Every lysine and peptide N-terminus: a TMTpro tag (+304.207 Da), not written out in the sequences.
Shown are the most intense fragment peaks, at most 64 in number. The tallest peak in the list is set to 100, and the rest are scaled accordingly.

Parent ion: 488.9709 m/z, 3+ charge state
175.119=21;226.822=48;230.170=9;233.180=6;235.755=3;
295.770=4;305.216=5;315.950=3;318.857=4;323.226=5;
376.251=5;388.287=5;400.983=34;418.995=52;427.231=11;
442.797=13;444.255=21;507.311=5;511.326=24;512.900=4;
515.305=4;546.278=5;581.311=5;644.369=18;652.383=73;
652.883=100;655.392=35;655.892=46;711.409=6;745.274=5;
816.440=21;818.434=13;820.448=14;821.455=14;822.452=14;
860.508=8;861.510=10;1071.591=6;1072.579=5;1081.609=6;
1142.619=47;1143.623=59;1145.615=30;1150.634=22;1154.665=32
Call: FKHPATR
Confidence: 0.90
Elemental formula: C55[13C]14H111N15[15N]4O15 | Theoretical neutral mass: 1463.8858 Da | Explained intensity: 12%
Ion assignments: 511.326 is b3++; 175.119 is y1; 444.255 is y4; 442.797 is b2++; 427.231 is y4-NH3; 507.311 is y6++; 581.311 is y5; 305.216 is tag ion

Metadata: Peptides were generated by digestion with trypsin. Acquisition instrument: Orbitrap Fusion Lumos.